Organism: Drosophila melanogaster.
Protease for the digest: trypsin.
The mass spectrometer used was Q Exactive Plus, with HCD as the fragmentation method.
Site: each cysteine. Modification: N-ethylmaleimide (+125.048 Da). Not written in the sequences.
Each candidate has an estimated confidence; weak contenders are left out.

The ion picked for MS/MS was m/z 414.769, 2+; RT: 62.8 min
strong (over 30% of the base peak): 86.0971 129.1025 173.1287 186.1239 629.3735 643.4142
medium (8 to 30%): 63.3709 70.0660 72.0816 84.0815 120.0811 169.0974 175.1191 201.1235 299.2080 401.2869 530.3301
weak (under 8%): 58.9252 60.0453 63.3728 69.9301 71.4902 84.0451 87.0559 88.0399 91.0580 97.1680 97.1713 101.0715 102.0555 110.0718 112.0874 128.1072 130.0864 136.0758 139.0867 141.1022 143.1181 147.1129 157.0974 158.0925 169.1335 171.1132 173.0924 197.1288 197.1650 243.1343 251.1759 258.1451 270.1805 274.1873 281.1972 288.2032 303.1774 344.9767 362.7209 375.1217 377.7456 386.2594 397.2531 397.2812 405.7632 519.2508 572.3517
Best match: GKLEIIR - 0.99
Mods: none
Intensity explained: 38%
Cleavages seen: 6 of 6
Fragment matches: imm(E-H2O) = 84.0451; imm(K-NH3) = 84.0815; imm(L/I) = 86.0971; imm(E) = 102.0555; imm(R-NH3) = 112.0874; y1-NH3 = 158.0925; b2-NH3 = 169.0974; y1 = 175.1191; b2 = 186.1239; b3-H2O = 281.1972; y2 = 288.2032; b3 = 299.2080; y6-NH3++ = 377.7456; y6++ = 386.2594; y3 = 401.2869; parent-H2O++ = 405.7632; y4 = 530.3301; y5 = 643.4142